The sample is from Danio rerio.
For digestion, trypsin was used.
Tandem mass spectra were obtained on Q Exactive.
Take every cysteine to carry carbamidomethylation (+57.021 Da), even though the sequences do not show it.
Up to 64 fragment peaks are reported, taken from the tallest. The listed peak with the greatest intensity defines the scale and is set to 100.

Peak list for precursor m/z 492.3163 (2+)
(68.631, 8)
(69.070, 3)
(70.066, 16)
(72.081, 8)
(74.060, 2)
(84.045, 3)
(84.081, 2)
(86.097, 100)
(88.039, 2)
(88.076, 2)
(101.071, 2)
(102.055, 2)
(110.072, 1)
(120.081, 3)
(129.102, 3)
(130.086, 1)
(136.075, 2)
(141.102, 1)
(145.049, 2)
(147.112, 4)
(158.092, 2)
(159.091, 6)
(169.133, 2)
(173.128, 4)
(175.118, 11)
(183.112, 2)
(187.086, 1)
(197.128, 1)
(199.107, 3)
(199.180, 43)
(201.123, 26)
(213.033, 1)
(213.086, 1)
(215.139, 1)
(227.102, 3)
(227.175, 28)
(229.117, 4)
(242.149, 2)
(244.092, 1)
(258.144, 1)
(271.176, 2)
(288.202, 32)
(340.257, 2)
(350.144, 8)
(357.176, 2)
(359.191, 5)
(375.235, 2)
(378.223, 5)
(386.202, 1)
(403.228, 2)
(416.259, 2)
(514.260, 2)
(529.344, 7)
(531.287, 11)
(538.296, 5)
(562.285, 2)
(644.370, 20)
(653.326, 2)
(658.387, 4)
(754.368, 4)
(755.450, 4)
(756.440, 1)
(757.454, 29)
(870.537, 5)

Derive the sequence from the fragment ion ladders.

The precursor m/z of 492.3163 at charge 2+ translates to a neutral mass of 982.618 Da.

Reading the y ions from the C-terminus, with water plus a proton (19.018) as the start:
y1 175.118: +156.100 = R
y2 288.202: +113.084 = L/I
y3 403.228: +115.026 = D
y4 531.287: +128.059 = Q
y5 644.370: +113.083 = L/I
y6 757.454: +113.084 = L/I
y7 870.537: +113.083 = L/I
Subtract the last y ion from the whole peptide (MH+): 113.09 = L/I

With a proton (1.007) as the starting point, the b ladder from the N-terminus reads:
b2 227.175: +226.168 = maybe L/I + L/I
b3 340.257: +113.082 = L/I

Match: ILIIQDLR, calculated mass 982.618 Da. The masses do not tell L from I, so that choice is not read from the ladders.

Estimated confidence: 99%
Fragment annotation:
imm. L/I	86.097
a2	199.180
y2	288.202
y6	757.454
b2	227.175
y5	644.370
y1	175.118
y4	531.287
y7	870.537
imm. Q-NH3	84.045
y3	403.228
imm. Q	101.071
b3	340.257
internal IQ	242.149
internal IQD	357.176
imm. D	88.039
y2-NH3	271.176
y1-NH3	158.092
y4-NH3	514.260
y3-NH3	386.202
internal QD	244.092
Likely also present: DLTDYLSR (2+), giving b2 229.117, y3 375.235, y4 538.296, y5 653.326, y6 754.368